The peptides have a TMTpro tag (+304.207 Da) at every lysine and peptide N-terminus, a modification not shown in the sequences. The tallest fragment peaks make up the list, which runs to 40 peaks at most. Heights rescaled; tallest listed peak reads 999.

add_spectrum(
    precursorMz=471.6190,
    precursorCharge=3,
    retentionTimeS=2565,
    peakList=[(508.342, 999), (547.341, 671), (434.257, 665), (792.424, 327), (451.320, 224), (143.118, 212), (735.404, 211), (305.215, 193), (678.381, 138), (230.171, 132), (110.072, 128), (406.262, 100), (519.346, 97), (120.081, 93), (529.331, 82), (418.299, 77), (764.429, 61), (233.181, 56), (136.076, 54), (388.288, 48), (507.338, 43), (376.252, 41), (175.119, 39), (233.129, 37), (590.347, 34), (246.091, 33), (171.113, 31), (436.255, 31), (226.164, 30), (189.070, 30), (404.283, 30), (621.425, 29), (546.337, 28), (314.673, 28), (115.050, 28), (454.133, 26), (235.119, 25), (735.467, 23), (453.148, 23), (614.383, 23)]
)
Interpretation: ELMGGIGK (near certain, 99%)
Calculated mass: 1411.8354 Da
Mass error: -0.2 ppm
Intensity explained: 81%
Bonds covered: 7 of 7
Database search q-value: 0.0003
Neutral mass: 1411.835 Da
Stretches of unproven order: none
Annotated peaks: int. GG (115.050), int. GI-CO (143.118), int. GI (171.113), int. MG (189.070), y1++ (226.164), int. MGG (246.091), cleaved tag (305.215), a1 (406.262), b1 (434.257), y1 (451.320), y2 (508.342), a2 (519.346), b2-H2O (529.331), b2 (547.341), y3 (621.425), b3 (678.381), b4 (735.404), y5 (735.467), a5 (764.429), b5 (792.424)

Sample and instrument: organism=Homo sapiens. Sample conditions: strain: LNCaP; material: nuclear lysate. Peptides were generated by digestion with trypsin. For these measurements the instrument was Orbitrap Exploris 480 and fragmentation was done by HCD.